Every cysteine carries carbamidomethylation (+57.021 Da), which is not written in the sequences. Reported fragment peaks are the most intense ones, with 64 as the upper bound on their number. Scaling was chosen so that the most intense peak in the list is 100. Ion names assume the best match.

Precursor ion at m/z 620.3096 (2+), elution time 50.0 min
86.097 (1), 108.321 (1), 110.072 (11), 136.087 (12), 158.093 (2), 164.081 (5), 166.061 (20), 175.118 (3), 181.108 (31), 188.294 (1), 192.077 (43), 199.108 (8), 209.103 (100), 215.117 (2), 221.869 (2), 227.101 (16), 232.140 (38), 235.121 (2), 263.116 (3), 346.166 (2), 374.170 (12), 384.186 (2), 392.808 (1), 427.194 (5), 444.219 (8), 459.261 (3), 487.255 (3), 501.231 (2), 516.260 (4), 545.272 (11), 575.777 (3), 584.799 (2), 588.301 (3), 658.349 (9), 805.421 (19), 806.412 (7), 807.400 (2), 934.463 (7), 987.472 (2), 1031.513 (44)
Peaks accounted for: 86.10 (immonium L/I), 110.07 (immonium H), 158.09 (y1-NH3), 175.12 (y1), 181.11 (a2), 199.11 (int TP), 209.10 (b2), 227.10 (int PE), 232.14 (y2), 235.12 (int HP), 374.17 (int PEF), 427.19 (y4-NH3), 444.22 (y4), 459.26 (int FITP), 487.26 (int PEFI), 516.26 (y9^2), 545.27 (y5), 588.30 (int PEFIT), 658.35 (y6), 805.42 (y7), 934.46 (y8), 1031.51 (y9)
Peptide: AHPEFITPDGR (firm)
Modified residues: none | Formula: C55H82N16O17 | Calculated monoisotopic mass: 1238.6044 Da | Share of listed intensity explained: 75% | Bond coverage: 8 of 10 | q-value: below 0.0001 | Protein: Methionine--tRNA ligase (metG, P67580) | Precursor neutral mass: 1238.605 Da

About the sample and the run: Organisms in this study: Streptococcus pneumoniae TIGR4 and Streptococcus pneumoniae D39. Cleaved with trypsin. These spectra were measured on Q Exactive HF.